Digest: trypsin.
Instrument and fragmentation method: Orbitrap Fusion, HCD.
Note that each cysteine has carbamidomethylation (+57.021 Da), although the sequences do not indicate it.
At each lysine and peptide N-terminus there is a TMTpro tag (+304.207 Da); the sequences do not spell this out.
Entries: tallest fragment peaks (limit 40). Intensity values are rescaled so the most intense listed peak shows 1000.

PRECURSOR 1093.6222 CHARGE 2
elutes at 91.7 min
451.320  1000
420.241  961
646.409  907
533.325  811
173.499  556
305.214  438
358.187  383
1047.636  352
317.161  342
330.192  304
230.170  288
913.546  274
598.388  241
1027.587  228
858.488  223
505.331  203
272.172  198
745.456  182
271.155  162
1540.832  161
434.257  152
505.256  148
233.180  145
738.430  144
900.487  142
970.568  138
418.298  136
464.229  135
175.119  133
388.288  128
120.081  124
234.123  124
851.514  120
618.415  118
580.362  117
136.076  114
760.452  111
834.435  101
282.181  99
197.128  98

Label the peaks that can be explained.
451.32 -> y1 +K, 598.39 -> y2 +F, 745.46 -> y3 +F, 913.55 -> y5 +PA, 970.57 -> y6 +G, 1027.59 -> y7 +G, 1540.83 -> y12, 420.24 -> b1 +D, 533.33 -> b2 +I, 646.41 -> b3 +L, 858.49 -> b5 +PD, 505.33 -> a2, 618.42 -> a3, 120.08 -> F immonium, 305.21 -> whole tag

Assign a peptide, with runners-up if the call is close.
DILPDTSLGGPAFFK [very high]

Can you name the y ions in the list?
y1, y2, y3, y5, y6, y7 and y12.

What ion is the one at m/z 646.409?
That's b3 at m/z 646.409, in other words the first 3 residues (DIL), charge 1+.

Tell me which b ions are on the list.
b1, b2, b3 and b5.